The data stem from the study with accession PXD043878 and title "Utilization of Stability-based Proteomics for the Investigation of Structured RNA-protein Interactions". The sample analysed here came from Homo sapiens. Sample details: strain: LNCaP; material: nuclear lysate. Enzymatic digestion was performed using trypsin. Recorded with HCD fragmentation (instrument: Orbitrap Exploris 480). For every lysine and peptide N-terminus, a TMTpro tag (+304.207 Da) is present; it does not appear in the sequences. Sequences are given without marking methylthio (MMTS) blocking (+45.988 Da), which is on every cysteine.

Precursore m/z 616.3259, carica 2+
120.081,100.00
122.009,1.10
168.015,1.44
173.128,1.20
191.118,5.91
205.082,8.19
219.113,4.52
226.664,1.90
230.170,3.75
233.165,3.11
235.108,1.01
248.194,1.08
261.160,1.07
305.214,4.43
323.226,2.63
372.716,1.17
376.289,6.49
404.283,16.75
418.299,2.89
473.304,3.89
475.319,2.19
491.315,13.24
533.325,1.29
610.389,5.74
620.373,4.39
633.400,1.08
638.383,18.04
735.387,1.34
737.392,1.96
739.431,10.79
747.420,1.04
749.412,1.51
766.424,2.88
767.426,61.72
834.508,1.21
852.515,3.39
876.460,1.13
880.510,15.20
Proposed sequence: VSFELFAD
Confidence in the match: confident
Modifications: only the fixed ones
Mass error: -6.9 ppm
Intensity explained: 90%
Peaks accounted for:
  120.081 immonium F
  767.426 b4
  638.383 b3
  404.283 b1
  880.510 b5
  491.315 b2
  739.431 a4
  205.082 y2
  376.289 a1
  191.118 internal FA-CO
  610.389 a3
  219.113 internal FA
  305.214 intact tag
  620.373 b3-H2O
  473.304 b2-H2O
  852.515 a5
  233.165 internal LF-CO
  749.412 b4-H2O
  261.160 internal LF
  235.108 internal SF